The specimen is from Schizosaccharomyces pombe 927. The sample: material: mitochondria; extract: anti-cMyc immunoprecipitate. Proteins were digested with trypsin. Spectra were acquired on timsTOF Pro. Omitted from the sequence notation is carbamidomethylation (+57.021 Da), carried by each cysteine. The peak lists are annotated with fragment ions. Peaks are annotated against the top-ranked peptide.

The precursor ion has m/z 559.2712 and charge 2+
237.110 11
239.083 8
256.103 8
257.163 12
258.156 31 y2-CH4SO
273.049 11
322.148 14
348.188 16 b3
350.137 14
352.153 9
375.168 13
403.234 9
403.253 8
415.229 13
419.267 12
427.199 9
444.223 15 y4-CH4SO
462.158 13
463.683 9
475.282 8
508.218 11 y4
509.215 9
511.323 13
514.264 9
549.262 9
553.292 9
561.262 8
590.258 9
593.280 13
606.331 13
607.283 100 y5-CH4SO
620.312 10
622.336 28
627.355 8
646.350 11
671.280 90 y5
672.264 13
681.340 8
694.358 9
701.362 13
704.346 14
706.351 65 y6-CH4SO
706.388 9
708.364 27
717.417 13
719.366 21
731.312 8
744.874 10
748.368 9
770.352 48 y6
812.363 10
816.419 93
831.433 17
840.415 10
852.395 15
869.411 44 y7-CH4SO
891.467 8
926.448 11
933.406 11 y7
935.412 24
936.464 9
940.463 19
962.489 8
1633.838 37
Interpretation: LAYVYADM[+15.9949]R
P(correct): 99%
Mass error: +0.4 ppm
Explained intensity: 37%
Protein: 26S proteasome regulatory subunit rpn7 (rpn7, Q10335)
Residues: 146-154
Protein's organism: Schizosaccharomyces pombe
Observed mass: 1116.528 Da
Order not fixed by the main ion series: L1-A2, A6-R9